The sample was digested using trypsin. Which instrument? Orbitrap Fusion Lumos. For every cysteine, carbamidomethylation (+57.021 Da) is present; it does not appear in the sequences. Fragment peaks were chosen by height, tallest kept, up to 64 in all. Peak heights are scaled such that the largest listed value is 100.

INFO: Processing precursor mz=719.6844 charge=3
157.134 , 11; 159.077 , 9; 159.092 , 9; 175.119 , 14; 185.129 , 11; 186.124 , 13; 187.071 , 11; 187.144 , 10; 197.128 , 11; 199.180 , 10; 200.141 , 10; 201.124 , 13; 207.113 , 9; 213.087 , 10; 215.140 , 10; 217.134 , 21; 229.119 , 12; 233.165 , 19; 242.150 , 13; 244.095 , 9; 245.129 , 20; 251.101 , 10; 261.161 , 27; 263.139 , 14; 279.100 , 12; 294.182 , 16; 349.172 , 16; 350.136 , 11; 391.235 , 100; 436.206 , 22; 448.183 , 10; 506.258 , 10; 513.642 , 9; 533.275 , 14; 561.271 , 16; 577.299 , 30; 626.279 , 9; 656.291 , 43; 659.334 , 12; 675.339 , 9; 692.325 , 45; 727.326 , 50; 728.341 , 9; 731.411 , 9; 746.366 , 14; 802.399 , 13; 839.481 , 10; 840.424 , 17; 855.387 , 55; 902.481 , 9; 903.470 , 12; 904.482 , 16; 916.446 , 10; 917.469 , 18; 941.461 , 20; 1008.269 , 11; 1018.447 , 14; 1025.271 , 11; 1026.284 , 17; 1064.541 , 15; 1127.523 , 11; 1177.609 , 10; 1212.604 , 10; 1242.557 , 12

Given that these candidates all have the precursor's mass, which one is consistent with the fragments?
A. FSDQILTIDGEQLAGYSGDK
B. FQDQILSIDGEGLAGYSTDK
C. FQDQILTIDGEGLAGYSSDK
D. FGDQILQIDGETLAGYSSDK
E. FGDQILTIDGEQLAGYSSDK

Answer: D, FGDQILQIDGETLAGYSSDK. Totals of matched b and y ions: 3 for A, 1 for B, 6 for C, 11 for D and 7 for E.

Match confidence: near certain, 99%
Assigned peaks: internal-LAG at 242.150, y3 at 349.172, y4 at 436.206, b4 at 448.183, a5 at 533.275, b5 at 561.271, y6 at 656.291, y7 at 727.326, b7 at 802.399, y8 at 840.424, y9 at 941.461, y11 at 1127.523, y12 at 1242.557